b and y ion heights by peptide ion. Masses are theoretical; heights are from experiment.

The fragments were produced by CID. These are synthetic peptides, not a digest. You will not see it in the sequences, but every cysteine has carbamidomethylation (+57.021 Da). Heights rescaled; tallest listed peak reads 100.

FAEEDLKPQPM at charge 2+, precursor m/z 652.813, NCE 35
219.113(7) (b2);
247.111(50) (y2);
300.662(1) (y5^2);
348.155(7) (b3);
357.204(1) (y6^2);
375.170(1) (y3);
417.206(1) (b7^2);
465.732(1) (b8^2);
472.222(44) (y4);
477.198(11) (b4);
479.239(1) (y8^2);
529.761(3) (b9^2);
543.760(18) (y9^2);
578.288(8) (b10^2);
579.279(4) (y10^2);
592.225(20) (b5);
600.317(57) (y5);
705.309(47) (b6);
713.401(24) (y6);
828.428(27) (y7);
833.404(38) (b7);
930.457(2) (b8);
957.471(21) (y8);
1058.515(100) (b9);
1086.514(18) (y9);
1157.551(2) (y10)

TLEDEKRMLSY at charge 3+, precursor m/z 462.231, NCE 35
182.081(3) (y1);
215.139(7) (b2);
269.113(1) (y2);
335.173(1) (y5^2);
344.182(1) (b3);
358.677(1) (b6^2);
382.197(1) (y3);
399.221(2) (y6^2);
463.742(1) (y7^2);
502.247(1) (b8^2);
513.238(1) (y4);
521.255(3) (y8^2);
558.790(1) (b9^2);
585.777(100) (y9^2);
588.251(1) (b5);
602.306(3) (b10^2);
642.319(12) (y10^2);
669.339(1) (y5);
716.346(1) (b6);
797.434(1) (y6);
872.447(1) (b7);
926.476(1) (y7)

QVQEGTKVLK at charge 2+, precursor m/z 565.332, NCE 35
228.134(19) (b2);
260.197(31) (y2);
294.708(1) (y5^2);
323.218(2) (y6^2);
356.193(24) (b3);
359.265(24) (y3);
386.203(4) (b7^2);
387.740(7) (y7^2);
435.738(15) (b8^2);
451.769(22) (y8^2);
485.235(31) (b4);
487.360(34) (y4);
492.280(62) (b9^2);
501.303(56) (y9^2);
588.408(17) (y5);
643.305(19) (b6);
645.429(80) (y6);
771.400(10) (b7);
774.472(73) (y7);
870.468(21) (b8);
902.531(100) (y8);
983.552(60) (b9);
1001.599(17) (y9)

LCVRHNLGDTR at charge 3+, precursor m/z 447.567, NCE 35
175.119(2) (y1);
196.100(1) (y3^2);
265.149(1) (b4^2);
274.122(7) (b2);
276.167(73) (y2);
281.153(1) (y5^2);
333.679(4) (b5^2);
338.175(1) (y6^2);
373.190(1) (b3);
390.700(23) (b6^2);
391.194(9) (y3);
406.704(1) (y7^2);
448.215(1) (y4);
475.753(1) (b8^2);
484.755(8) (y8^2);
529.292(2) (b4);
533.267(100) (b9^2);
534.289(71) (y9^2);
561.299(7) (y5);
583.790(2) (b10^2);
614.304(17) (y10^2);
666.350(6) (b5);
675.342(3) (y6);
780.393(1) (b6);
812.401(1) (y7);
893.477(1) (b7);
950.499(1) (b8)

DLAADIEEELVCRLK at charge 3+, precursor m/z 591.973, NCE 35
208.653(1) (y3^2);
229.118(38) (b2);
260.197(1) (y2);
288.668(1) (y4^2);
300.155(16) (b3);
338.202(1) (y5^2);
371.193(4) (b4);
394.744(1) (y6^2);
416.298(1) (y3);
459.266(1) (y7^2);
486.219(2) (b5);
523.787(1) (y8^2);
576.329(1) (y4);
599.304(1) (b6);
644.850(7) (y10^2);
675.397(1) (y5);
702.364(29) (y11^2);
728.346(1) (b7);
737.882(100) (y12^2);
757.861(1) (b13^2);
788.481(1) (y6);
814.403(1) (b14^2);
829.943(1) (y14^2);
857.389(1) (b8);
917.524(1) (y7);
986.431(1) (b9);
1099.515(1) (b10);
1198.584(1) (b11);
1288.693(1) (y10)

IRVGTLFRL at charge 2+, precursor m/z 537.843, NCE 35
264.169(1) (b5^2);
270.192(2) (b2);
288.203(1) (y2);
320.711(1) (b6^2);
325.205(1) (y5^2);
369.261(1) (b3);
394.245(1) (b7^2);
403.250(1) (y7^2);
426.282(1) (b4);
435.271(1) (y3);
472.295(7) (b8^2);
481.301(100) (y8^2);
527.330(1) (b5);
548.355(1) (y4);
640.414(4) (b6);
649.403(1) (y5);
706.425(4) (y6);
787.482(4) (b7);
805.493(9) (y7);
943.584(1) (b8);
961.594(1) (y8)

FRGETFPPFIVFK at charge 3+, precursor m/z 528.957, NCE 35
152.592(1) (b2^2);
181.103(1) (b3^2);
197.128(1) (y3^2);
294.181(1) (y2);
296.148(1) (b5^2);
304.177(1) (b2);
327.205(1) (y5^2);
361.198(3) (b3);
369.682(15) (b6^2);
375.731(1) (y6^2);
393.250(2) (y3);
418.208(21) (b7^2);
424.257(100) (y7^2);
466.735(1) (b8^2);
490.241(3) (b4);
497.792(3) (y8^2);
506.334(2) (y4);
540.269(2) (b9^2);
548.315(1) (y9^2);
591.289(3) (b5);
596.811(1) (b10^2);
641.348(1) (y11^2);
646.345(19) (b11^2);
653.402(1) (y5);
719.880(1) (b12^2);
738.357(60) (b6);
750.455(18) (y6);
835.410(1) (b7);
847.508(19) (y7);
932.462(1) (b8);
994.576(1) (y8);
1079.531(1) (b9);
1095.624(1) (y9)

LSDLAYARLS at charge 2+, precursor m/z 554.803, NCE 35
201.123(6) (b2);
219.134(7) (y2);
316.150(22) (b3);
375.235(21) (y3);
397.232(1) (y7^2);
429.234(20) (b4);
445.740(73) (b8^2);
446.272(73) (y4);
454.745(4) (y8^2);
498.261(1) (y9^2);
500.271(48) (b5);
502.282(52) (b9^2);
609.336(100) (y5);
663.335(21) (b6);
680.373(72) (y6);
734.372(11) (b7);
793.457(11) (y7);
890.473(31) (b8);
908.484(20) (y8);
995.516(3) (y9);
1003.557(5) (b9)

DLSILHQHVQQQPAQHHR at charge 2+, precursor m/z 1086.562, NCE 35
312.178(3) (y2);
316.150(1) (b3);
429.234(2) (b4);
449.237(16) (y3);
522.285(1) (b9^2);
542.318(4) (b5);
565.284(1) (y9^2);
577.295(9) (y4);
586.315(1) (b10^2);
614.818(1) (y10^2);
648.332(4) (y5);
650.344(1) (b11^2);
679.377(15) (b6);
683.348(6) (y11^2);
714.373(1) (b12^2);
745.385(100) (y6);
747.377(21) (y12^2);
798.418(9) (b14^2);
807.436(37) (b7);
815.907(47) (y13^2);
862.447(1) (b15^2);
873.444(45) (y7);
944.495(21) (b8);
972.507(27) (y16^2);
999.506(19) (b17^2);
1001.502(23) (y8);
1029.049(10) (y17^2);
1043.563(30) (b9)

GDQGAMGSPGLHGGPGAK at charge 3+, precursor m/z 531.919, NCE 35
173.056(2) (b2);
215.126(1) (y5^2);
218.150(1) (y2);
275.171(1) (y3);
301.114(8) (b3);
312.167(1) (y7^2);
358.136(1) (b4);
368.709(1) (y8^2);
372.224(1) (y4);
397.219(1) (y9^2);
429.173(4) (b5);
429.246(4) (y5);
445.746(11) (y10^2);
486.267(2) (y6);
489.262(5) (y11^2);
517.773(42) (y12^2);
554.746(1) (b12^2);
560.213(2) (b6);
583.256(54) (b13^2);
583.293(54) (y13^2);
611.767(1) (b14^2);
617.235(1) (b7);
618.811(11) (y14^2);
623.326(2) (y7);
647.322(100) (y15^2);
660.294(1) (b15^2);
688.804(1) (b16^2);
704.267(1) (b8);
711.351(2) (y16^2);
724.323(1) (b17^2);
736.410(1) (y8);
793.432(1) (y9);
801.320(1) (b9);
858.341(1) (b10);
890.484(2) (y10);
971.425(1) (b11);
977.516(1) (y11);
1034.538(1) (y12);
1165.505(1) (b13);
1165.578(1) (y13)

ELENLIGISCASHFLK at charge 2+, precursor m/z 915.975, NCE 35
260.197(1) (y2);
372.177(2) (b3);
407.265(4) (y3);
475.232(2) (y8^2);
486.219(2) (b4);
544.324(5) (y4);
560.284(2) (y10^2);
599.304(15) (b5);
631.356(9) (y5);
673.368(4) (y12^2);
702.393(8) (y6);
712.388(8) (b6);
730.390(9) (y13^2);
769.409(7) (b7);
786.380(5) (b14^2);
794.911(12) (y14^2);
842.922(2) (b15^2);
851.453(13) (y15^2);
862.424(17) (y7);
882.493(8) (b8);
949.456(61) (y8);
969.525(2) (b9);
1062.540(14) (y9);
1119.562(100) (y10);
1129.556(2) (b10);
1200.593(2) (b11);
1232.646(39) (y11);
1287.625(2) (b12);
1345.730(4) (y12);
1424.684(4) (b13);
1459.773(2) (y13);
1571.752(3) (b14);
1588.815(1) (y14);
1684.836(6) (b15);
1701.899(1) (y15)